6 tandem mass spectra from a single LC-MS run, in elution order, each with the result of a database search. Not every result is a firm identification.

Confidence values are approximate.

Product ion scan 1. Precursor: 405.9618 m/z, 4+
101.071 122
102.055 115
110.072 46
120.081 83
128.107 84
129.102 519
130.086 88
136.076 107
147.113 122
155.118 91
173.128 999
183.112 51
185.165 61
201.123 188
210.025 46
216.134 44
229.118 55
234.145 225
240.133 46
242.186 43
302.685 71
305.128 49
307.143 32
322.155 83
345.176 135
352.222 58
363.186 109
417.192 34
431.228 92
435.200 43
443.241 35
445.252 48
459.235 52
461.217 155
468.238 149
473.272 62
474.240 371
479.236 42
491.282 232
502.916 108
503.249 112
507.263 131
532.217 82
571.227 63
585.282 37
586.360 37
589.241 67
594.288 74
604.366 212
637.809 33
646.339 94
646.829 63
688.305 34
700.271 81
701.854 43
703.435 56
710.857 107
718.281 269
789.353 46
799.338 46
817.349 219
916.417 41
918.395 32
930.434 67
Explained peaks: 147.113 = y1 +K, 234.145 = y2 +S, 363.186 = y3 +E, 491.282 = y4 +K, 604.366 = y5 +I, 302.685 = y5^2, 703.435 = y6 +V, 352.222 = y6^2, 445.252 = y8^2 +GE, 646.339 = y11^2 +MRD, 431.228 = y11^3, 710.857 = y12^2 +E, 474.240 = y12^3, 507.263 = y13^3 +V, 201.123 = b2 +TV, 789.353 = b7, 918.395 = b8 +E, 129.102 = y1-18, 130.086 = y1-17, 216.134 = y2-18, 345.176 = y3-18, 473.272 = y4-18, 586.360 = y5-18, 701.854 = y12-18^2, 183.112 = b2-18, 173.128 = a2, 229.118 = internal VE, 242.186 = internal IK, 417.192 = internal EMR, 532.217 = internal EMRD, 102.055 = E immonium
Rank 1: TVEMRDGEVIKESK
ID confidence: 0.99
Mods: none
Elemental formula: C67H117N19O25S
Matched intensity: 63%

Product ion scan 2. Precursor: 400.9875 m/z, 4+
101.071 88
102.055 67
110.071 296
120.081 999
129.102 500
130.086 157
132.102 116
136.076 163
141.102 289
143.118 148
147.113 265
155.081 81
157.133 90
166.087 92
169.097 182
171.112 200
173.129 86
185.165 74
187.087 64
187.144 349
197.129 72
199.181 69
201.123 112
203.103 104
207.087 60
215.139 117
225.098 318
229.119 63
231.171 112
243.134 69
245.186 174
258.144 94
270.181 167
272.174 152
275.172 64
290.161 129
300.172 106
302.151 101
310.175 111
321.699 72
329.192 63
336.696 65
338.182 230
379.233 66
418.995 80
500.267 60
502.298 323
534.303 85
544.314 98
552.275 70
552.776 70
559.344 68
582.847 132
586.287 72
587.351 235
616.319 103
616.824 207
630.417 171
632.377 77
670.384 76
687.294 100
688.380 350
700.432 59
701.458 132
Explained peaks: 147.113 = y1 +K, 187.144 = y3^2 +LI, 582.847 = y10^2, 632.377 = y11^2 +V, 225.098 = b2 +SH, 338.182 = b3 +I, 129.102 = y1-18, 130.086 = y1-17, 207.087 = b2-18, 101.071 = Q immonium, 102.055 = E immonium, 110.071 = H immonium
Rank 1: SHIVEAHVRAQLIK
ID confidence: 0.80
Other contenders: SHLVEAHVRAQLLK, probability 0.10

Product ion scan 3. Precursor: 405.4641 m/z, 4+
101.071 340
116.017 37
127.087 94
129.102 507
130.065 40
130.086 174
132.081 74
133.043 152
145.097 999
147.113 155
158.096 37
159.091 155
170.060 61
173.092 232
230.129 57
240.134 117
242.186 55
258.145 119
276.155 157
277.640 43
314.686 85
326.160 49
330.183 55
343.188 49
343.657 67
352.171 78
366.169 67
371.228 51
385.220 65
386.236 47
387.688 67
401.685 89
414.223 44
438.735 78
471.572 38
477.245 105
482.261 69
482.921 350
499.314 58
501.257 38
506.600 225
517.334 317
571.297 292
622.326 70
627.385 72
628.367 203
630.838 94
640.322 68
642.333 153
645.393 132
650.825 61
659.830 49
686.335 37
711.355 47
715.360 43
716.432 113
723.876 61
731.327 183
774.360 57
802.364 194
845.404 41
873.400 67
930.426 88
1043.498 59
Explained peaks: 147.113 = y1 +K, 276.155 = y2 +E, 517.334 = y4 +LK, 645.393 = y5 +Q, 716.432 = y6 +A, 438.735 = y7^2 +C(cam), 630.838 = y10^2 +RLD, 723.876 = y11^2 +W, 482.921 = y11^3, 506.600 = y12^3 +A, 173.092 = b2 +TA, 314.686 = b5^2 +WRL, 129.102 = y1-18, 130.086 = y1-17, 258.145 = y2-18, 386.236 = y3-18, 627.385 = y5-18, 622.326 = y10-17^2, 715.360 = y11-17^2, 145.097 = a2, 242.186 = internal LK, 343.188 = internal WR, 371.228 = internal LKE, 385.220 = internal RLD, 414.223 = internal AWR, 571.297 = internal WRLD, 101.071 = Q immonium, 133.043 = C(cam) immonium, 159.091 = W immonium
Rank 1: TAWRLDC(cam)AQLKEK
ID confidence: 0.99
Mods: carbamidomethylation on C7
Elemental formula: C70H115N21O21S
Matched intensity: 66%

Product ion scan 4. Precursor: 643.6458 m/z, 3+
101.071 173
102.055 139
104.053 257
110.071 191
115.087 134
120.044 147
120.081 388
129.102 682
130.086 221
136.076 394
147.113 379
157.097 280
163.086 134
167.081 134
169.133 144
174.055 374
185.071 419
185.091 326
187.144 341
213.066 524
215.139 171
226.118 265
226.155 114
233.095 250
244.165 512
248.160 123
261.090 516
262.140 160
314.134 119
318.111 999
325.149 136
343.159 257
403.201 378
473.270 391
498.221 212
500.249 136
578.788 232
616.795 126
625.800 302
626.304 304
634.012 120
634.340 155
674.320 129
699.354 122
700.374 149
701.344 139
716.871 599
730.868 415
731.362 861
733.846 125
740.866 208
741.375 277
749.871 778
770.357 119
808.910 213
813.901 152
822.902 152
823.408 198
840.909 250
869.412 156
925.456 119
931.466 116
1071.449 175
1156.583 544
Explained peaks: 147.113 = y1 +K, 262.140 = y2 +D, 731.362 = y6, 931.466 = y8 +SL, 1156.583 = y10 +PQ, 701.344 = y13^2 +SGT, 749.871 = y14^2 +P, 261.090 = b2 +ME, 318.111 = b3 +G, 129.102 = y1-18, 130.086 = y1-17, 740.866 = y14-18^2, 233.095 = a2, 343.159 = internal PSGT, 101.071 = Q immonium, 102.055 = E immonium, 104.053 = M immonium
Rank 1: MEGLPSGTPQSLPKEDDK
ID confidence: 0.99
Mods: none
Elemental formula: C81H133N21O31S
Matched intensity: 38%

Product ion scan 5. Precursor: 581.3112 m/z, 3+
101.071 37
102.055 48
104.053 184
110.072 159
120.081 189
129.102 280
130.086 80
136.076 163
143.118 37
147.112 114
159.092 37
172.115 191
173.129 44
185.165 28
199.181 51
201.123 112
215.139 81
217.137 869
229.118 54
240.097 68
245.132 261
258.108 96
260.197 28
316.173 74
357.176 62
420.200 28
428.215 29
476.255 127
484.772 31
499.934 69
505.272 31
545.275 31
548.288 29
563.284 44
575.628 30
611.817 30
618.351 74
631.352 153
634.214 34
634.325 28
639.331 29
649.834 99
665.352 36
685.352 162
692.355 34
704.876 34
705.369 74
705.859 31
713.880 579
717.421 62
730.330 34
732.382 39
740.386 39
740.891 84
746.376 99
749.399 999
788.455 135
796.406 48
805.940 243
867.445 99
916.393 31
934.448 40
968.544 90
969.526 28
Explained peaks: 147.112 = y1 +K, 631.352 = y5, 746.376 = y6 +D, 665.352 = y10^2, 713.880 = y11^2 +P, 476.255 = y11^3, 749.399 = y12^2 +A, 499.934 = y12^3, 805.940 = y13^2 +I, 245.132 = b2 +MI, 129.102 = y1-18, 130.086 = y1-17, 704.876 = y11-18^2, 705.369 = y11-17^2, 740.386 = y12-18^2, 740.891 = y12-17^2, 217.137 = a2, 201.123 = internal ID-28, 229.118 = internal ID, 428.215 = internal IDAQ, 796.406 = internal PQRWID, 101.071 = Q immonium, 102.055 = E immonium, 104.053 = M immonium, 159.092 = W immonium
Rank 1: MIAPQRWIDAQREK
ID confidence: 0.99
Mods: none
Elemental formula: C76H124N24O21S
Matched intensity: 65%

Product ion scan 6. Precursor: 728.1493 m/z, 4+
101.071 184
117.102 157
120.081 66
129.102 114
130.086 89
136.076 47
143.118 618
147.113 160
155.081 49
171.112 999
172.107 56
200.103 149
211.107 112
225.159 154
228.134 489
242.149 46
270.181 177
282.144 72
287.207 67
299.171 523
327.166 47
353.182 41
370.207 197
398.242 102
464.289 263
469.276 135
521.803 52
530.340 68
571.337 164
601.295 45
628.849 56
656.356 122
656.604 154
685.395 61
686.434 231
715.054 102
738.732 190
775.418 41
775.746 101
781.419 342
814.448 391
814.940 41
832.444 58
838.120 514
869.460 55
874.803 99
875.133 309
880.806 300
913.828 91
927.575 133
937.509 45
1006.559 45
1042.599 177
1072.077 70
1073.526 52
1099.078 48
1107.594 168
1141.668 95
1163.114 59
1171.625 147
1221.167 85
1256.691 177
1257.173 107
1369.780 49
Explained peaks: 147.113 = y1 +K, 530.340 = y4 +RNI, 686.434 = y6 +GV, 927.575 = y8 +LQ, 464.289 = y8^2, 1042.599 = y9 +D, 521.803 = y9^2, 1141.668 = y10 +V, 571.337 = y10^2, 1256.691 = y11 +D, 628.849 = y11^2, 1369.780 = y12 +L, 685.395 = y12^2, 814.940 = y14^2 +C(cam)V, 1006.559 = y17^2 +NRI, 1072.077 = y18^2 +M, 715.054 = y18^3, 1107.594 = y19^2 +A, 738.732 = y19^3, 1171.625 = y20^2 +Q, 781.419 = y20^3, 1221.167 = y21^2 +V, 814.448 = y21^3, 838.120 = y22^3 +A, 880.806 = y23^3 +Q, 913.828 = y24^3 +V, 937.509 = y25^3 +A, 171.112 = b2 +VA, 270.181 = b3 +V, 398.242 = b4 +Q, 469.276 = b5 +A, 129.102 = y1-18, 130.086 = y1-17, 1099.078 = y19-17^2, 1163.114 = y20-17^2, 143.118 = a2, 172.107 = internal QA-28, 200.103 = internal QA, 228.134 = internal VQ, 242.149 = internal LQ, 299.171 = internal AVQ, 370.207 = internal AVQA, 101.071 = Q immonium
Rank 1: VAVQAVQAMNRIC(cam)VLDVDLQGVRNIK
ID confidence: 0.99
Mods: carbamidomethylation on C13
Elemental formula: C124H217N39O37S2
Matched intensity: 81%

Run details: Derived from Homo sapiens. Experimental condition: material: brain; extract: sarkosyl-insoluble fraction; method: label-free LC-MS/MS, Q Exactive Plus. Proteins were proteolysed with trypsin. These are HCD spectra.